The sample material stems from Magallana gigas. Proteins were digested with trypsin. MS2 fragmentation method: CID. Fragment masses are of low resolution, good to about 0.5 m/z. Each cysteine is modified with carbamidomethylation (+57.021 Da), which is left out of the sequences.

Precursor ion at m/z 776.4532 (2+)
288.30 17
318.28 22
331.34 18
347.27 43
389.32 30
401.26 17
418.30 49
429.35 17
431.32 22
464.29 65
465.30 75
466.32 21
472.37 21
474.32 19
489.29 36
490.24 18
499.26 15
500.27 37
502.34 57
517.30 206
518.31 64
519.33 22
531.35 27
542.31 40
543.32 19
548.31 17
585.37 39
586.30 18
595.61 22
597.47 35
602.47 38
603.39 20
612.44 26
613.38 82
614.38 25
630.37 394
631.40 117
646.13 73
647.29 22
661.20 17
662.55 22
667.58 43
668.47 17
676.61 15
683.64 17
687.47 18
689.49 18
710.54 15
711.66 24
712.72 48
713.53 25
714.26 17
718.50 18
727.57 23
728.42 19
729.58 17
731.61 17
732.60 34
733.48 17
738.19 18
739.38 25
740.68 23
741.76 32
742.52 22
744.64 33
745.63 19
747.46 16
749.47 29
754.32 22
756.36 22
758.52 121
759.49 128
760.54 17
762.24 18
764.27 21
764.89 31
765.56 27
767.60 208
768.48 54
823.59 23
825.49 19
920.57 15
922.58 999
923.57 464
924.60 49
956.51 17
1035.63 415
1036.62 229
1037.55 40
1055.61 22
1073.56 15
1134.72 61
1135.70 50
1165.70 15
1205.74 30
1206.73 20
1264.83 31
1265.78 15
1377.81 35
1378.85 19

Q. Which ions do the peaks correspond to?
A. y5+ = 597.47; y8+ = 922.58; y9+ = 1035.63; y10+ = 1134.72; y11+ = 1205.74; b3+ = 347.27; b4+ = 418.30; b5+ = 517.30; b6+ = 630.37; b7+ = 727.57; b12+ = 1264.83; b13+ = 1377.81; b5-NH3+ = 500.27; b6-H2O+ = 612.44; b6-NH3+ = 613.38; a5+ = 489.29; a6+ = 602.47; precursor-H2O++ = 767.60; b6-NH3+ iso1 = 614.38; b6+ iso1 = 631.40; y8+ iso1 = 923.57; y9+ iso1 = 1036.62; y10+ iso1 = 1135.70; y11+ iso1 = 1206.73; b12+ iso1 = 1265.78; b13+ iso1 = 1378.85

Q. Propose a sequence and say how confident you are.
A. FAQAVIPNNPIVIR (99%)

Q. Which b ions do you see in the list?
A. b3, b4, b5, b6, b7, b12 and b13.

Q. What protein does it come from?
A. RNA helicase (A0A8W8KBY0), residues 359 to 372; it is shared, with other genes numbering 5.